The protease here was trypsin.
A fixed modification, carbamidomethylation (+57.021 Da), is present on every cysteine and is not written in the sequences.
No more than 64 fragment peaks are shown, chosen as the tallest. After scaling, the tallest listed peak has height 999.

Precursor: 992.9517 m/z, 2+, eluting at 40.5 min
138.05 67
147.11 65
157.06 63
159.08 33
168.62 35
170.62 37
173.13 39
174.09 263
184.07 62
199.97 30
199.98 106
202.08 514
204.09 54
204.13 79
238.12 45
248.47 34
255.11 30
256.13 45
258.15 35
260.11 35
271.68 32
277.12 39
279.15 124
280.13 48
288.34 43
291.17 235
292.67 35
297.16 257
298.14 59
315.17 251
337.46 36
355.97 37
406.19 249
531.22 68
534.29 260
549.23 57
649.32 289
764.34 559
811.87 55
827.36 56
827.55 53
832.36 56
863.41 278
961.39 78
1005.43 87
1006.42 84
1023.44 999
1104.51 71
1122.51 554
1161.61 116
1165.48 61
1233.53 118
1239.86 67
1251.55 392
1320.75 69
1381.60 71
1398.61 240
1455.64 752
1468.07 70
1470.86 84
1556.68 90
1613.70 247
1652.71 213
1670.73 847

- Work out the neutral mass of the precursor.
  The neutral mass is 1983.889 Da, from (m/z − 1.00728) × 2.

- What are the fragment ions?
  y(1) at 147.11; int GT at 159.08; a(2) at 174.09; b(2)-H2O at 184.07; b(2) at 202.08; y(2) at 204.13; int SIG at 258.15; int VC at 260.11; int FE at 277.12; y(3) at 291.17; b(3)-H2O at 297.16; b(3)-NH3 at 298.14; b(3) at 315.17; y(4) at 406.19; y(5) at 534.29; y(6) at 649.32; y(7) at 764.34; y(16)-NH3++ at 827.36; y(8) at 863.41; y(9)-H2O at 1005.43; y(9)-NH3 at 1006.42; y(9) at 1023.44; y(10)-H2O at 1104.51; y(11)-H2O at 1233.53; y(11) at 1251.55; y(12)-NH3 at 1381.60; y(12) at 1398.61; y(13) at 1455.64; y(14) at 1556.68; y(15) at 1613.70; y(16)-H2O at 1652.71; y(16) at 1670.73

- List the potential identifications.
  NSIGGTGFEVCVDDKDSGK
Certainty: almost certain
Other possibilities: none in contention

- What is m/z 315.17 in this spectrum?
  At m/z 315.17: b(3), corresponding to the first 3 residues (NSI), charge 1+.